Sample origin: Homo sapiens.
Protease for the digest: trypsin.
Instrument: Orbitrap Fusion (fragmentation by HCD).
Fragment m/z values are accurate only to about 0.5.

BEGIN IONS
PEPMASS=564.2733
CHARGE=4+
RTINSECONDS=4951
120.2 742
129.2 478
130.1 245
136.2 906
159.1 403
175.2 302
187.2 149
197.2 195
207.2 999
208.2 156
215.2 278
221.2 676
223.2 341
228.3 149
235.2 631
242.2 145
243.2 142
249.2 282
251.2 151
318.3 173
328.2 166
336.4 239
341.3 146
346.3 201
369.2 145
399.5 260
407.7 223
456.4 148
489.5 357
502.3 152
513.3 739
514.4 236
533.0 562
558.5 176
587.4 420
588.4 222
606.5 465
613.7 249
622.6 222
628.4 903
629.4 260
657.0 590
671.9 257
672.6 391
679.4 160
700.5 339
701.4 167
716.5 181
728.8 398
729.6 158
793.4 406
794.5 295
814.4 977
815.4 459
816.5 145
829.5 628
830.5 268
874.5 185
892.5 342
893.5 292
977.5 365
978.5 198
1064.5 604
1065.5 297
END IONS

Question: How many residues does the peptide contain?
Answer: The peptide is 19 residues long.

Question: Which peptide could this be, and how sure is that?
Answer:
- IKSEEIEITFSYWDGSGHR | 99%

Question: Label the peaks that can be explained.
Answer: [(120.2, "immonium F"), (136.2, "immonium Y"), (159.1, "immonium W"), (175.2, "y1"), (242.2, "b2"), (369.2, "y3"), (407.7, "y7++"), (456.4, "y4"), (489.5, "y8++"), (513.3, "y5"), (514.4, "y5 isotope"), (533.0, "y9++"), (587.4, "b5"), (606.5, "y10++"), (628.4, "y6"), (629.4, "y6 isotope"), (657.0, "y11++"), (671.9, "y17+++"), (700.5, "b6"), (701.4, "b6 isotope"), (814.4, "y7"), (815.4, "y7 isotope"), (829.5, "b7"), (830.5, "b7 isotope"), (977.5, "y8"), (978.5, "y8 isotope"), (1064.5, "y9"), (1065.5, "y9 isotope")]

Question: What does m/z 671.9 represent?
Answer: The ion at m/z 671.9 is y17+++, corresponding to the last 17 residues (SEEIEITFSYWDGSGHR), charge 3+.